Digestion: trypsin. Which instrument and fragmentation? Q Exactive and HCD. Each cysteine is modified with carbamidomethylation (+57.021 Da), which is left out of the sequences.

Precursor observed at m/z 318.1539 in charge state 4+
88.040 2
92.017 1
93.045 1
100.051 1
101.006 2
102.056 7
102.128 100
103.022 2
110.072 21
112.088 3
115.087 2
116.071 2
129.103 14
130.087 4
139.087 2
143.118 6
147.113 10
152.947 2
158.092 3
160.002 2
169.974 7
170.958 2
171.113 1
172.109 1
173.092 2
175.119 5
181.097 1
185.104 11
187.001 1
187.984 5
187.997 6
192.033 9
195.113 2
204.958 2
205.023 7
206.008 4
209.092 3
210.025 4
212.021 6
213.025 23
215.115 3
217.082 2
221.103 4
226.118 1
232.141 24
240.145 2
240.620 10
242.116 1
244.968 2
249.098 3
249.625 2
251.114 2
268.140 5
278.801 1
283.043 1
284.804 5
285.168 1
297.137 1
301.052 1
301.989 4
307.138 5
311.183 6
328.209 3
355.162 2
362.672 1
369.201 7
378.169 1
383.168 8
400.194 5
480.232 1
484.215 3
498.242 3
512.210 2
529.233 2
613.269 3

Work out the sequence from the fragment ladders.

Given a precursor m/z of 318.1539 and a charge of 4+, the neutral mass equals 1268.586 Da.

y ions in order from the C-terminus, measured from water plus a proton (19.018):
y1 175.119: +156.101 = R
y2 232.141: +57.022 = G
y3 369.201: +137.060 = H
y4 498.242: +129.041 = E
y5 613.269: +115.027 = D
Subtract the last y ion from the whole peptide (MH+): 656.32 = residues left unassigned

b series from the N-terminal end, starting value H+ (1.007):
b2 285.168: +284.161 = perhaps Q + R (order unknown)
b3 400.194: +115.026 = D
b4 529.233: +129.039 = E

From b 529.233, y 613.269 and the neutral mass: 128.10 = K

That gives [284.161]DEKDEHGR; these steps do not settle the rest.

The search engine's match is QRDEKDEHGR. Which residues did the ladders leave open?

284.161 Da is QR, whose residues add up to 284.160.
The peptide's calculated mass is 1268.586 Da.

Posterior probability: 99%
Annotated peaks: 232.141: y2+, 110.072: Imm-H, 185.104: y3++, 240.620: y4-H2O++, 383.168: b3-NH3+, 369.201: y3+, 102.056: Imm-E, 175.119: y1+, 268.140: b2-NH3+, 307.138: y5++, 400.194: b3+, 112.088: Imm-R-NH3, 613.269: y5+, 484.215: y8-H2O++, 215.115: y2-NH3+, 498.242: y4+, 158.092: y1-NH3+, 249.625: y4++, 88.040: Imm-D, 512.210: b4-NH3+, 529.233: b4+, 362.672: y6-NH3++, 378.169: b6-NH3++, 285.168: b2+, 480.232: y4-H2O+